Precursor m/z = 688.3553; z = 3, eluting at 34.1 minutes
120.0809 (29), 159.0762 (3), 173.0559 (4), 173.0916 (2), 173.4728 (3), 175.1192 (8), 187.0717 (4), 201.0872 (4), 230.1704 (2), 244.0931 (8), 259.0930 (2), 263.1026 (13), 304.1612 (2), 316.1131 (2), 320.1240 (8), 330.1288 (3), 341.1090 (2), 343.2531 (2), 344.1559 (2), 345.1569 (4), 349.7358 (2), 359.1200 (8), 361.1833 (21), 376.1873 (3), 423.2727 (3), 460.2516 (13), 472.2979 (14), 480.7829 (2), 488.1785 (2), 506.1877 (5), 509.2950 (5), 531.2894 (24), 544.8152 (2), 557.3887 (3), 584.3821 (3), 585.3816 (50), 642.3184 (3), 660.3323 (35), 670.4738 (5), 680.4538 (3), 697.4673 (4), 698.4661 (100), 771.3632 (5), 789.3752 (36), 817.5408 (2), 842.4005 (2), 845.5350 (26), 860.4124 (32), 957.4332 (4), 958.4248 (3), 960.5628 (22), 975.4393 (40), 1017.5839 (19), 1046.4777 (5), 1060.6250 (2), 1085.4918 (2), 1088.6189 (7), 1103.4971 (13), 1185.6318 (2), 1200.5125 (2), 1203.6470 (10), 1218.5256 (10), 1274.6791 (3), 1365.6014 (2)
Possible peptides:
* (tmt)-LELLFDGADAEEAVGER	secure, 99%
Mods: a TMT 6/10/11-plex tag on the N-terminus
Molecular formula: C87[13C]4H144N21[15N]O32
Calculated monoisotopic mass: 2062.0422 Da
Error: +0.9 ppm
Intensity explained: 94%
Protein: Uncharacterized protein (CHLRE_01g050700v5, A0A2K3E810)
Position in protein: 285-301
Species: Chlamydomonas reinhardtii
Interpreted peaks: 698.4661 (b4); 585.3816 (b3); 975.4393 (y9); 789.3752 (y7); 660.3323 (y6); 860.4124 (y8); 120.0809 (immonium F); 845.5350 (b5); 531.2894 (y5); 960.5628 (b6); 361.1833 (y3); 1017.5839 (b7); 472.2979 (b2); 263.1026 (internal FD); 460.2516 (y4); 1103.4971 (y11); 1218.5256 (y12); 1203.6470 (b9); 244.0931 (internal DGA); 320.1240 (internal FDG); 359.1200 (internal DGAD); 175.1192 (y1); 1088.6189 (b8); 1046.4777 (y10); 771.3632 (y7-18); 670.4738 (a4); 187.0717 (internal AD); 201.0872 (internal AE); 173.0559 (internal DG); 957.4332 (y9-18); 557.3887 (a3); 1274.6791 (b10); 642.3184 (y6-18); 376.1873 (internal LFD); 159.0762 (internal AD-28); 680.4538 (b4-18); 330.1288 (internal AEE); 316.1131 (internal DAE); 343.2531 (b1); 304.1612 (y2); 344.1559 (y3-17); 1185.6318 (b9-18); 259.0930 (internal EE); 230.1704 (whole tag); 817.5408 (a5); 1365.6014 (y13); 842.4005 (y8-18); 1085.4918 (y11-18); 173.0916 (internal AE-28); 1060.6250 (a8); 1200.5125 (y12-18)

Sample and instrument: The analysed material came from Chlamydomonas reinhardtii. Experimental condition: material: extracellular vesicles from culture medium. The proteins underwent trypsin digestion. Setup: Orbitrap Fusion, HCD.